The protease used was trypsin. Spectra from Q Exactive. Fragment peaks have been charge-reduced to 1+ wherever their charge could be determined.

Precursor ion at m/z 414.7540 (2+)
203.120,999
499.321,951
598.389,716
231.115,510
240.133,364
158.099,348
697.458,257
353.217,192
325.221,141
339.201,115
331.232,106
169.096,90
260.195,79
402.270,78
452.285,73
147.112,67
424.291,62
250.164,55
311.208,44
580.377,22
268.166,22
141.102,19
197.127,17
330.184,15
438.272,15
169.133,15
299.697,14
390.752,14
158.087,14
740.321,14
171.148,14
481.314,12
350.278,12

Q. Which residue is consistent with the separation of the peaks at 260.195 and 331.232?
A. Subtraction gives 71.037, which matches the residue mass of alanine (A) (71.037).

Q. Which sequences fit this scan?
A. MVVPAALK [almost certain]

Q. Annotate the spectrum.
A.
| m/z | ion |
|---|---|
| 141.102 | internal PA-CO |
| 147.112 | y1 |
| 169.096 | internal PA |
| 169.133 | internal VP-CO |
| 197.127 | internal VP |
| 203.120 | a2 |
| 231.115 | b2 |
| 240.133 | internal PAA |
| 250.164 | y5(2+) |
| 260.195 | y2 |
| 268.166 | internal VPA |
| 299.697 | y6(2+) |
| 330.184 | b3 |
| 331.232 | y3 |
| 339.201 | internal VPAA |
| 353.217 | internal PAAL |
| 402.270 | y4 |
| 499.321 | y5 |
| 598.389 | y6 |
| 697.458 | y7 |

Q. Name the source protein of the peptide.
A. Large ribosomal subunit protein uL13 (RPL13A, P40429), residues 118 to 125; the same sequence is also encoded elsewhere (other genes: 1).

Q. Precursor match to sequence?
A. With a calculated m/z of 414.7542, the error comes to -0.5 ppm.

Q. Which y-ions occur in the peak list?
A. y1, y2, y3, y4, y5, y6 and y7.